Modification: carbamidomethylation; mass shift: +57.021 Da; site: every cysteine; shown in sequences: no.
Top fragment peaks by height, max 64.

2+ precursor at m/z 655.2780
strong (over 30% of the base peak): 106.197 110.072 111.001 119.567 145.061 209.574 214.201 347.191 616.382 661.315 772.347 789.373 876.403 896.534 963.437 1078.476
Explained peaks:
b2: 145.06
y3: 347.19
y6: 661.32
y7-NH3: 772.35
y7: 789.37
y8: 876.40
y9: 963.44
Peptide call: SGSDSSQADQEAK
Reliability: 99%
Other candidates: nothing close
Modifications: none
Monoisotopic mass: 1308.5430 Da
Error: -1.2 ppm
Intensity explained: 55%
Bond coverage: 6 of 12
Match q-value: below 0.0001
Protein's organism: Homo sapiens
Measured neutral mass: 1308.541 Da
Order not shown by the fragments: S1-G2, S3-D4, A8-Q10, E11-K13

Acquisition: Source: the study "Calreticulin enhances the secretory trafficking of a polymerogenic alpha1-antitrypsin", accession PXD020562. The sample comes from Homo sapiens. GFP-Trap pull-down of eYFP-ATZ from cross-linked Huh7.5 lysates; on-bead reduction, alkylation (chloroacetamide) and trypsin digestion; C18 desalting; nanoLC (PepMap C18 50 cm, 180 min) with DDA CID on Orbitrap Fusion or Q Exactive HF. Sample details: strain: Huh7.5; material: hepatoma cells; treatment: transfected with eYFP-ATZ; extract: GFP-Trap pull-down of eYFP-ATZ. The digesting enzyme was trypsin. Fragmentation was done with HCD.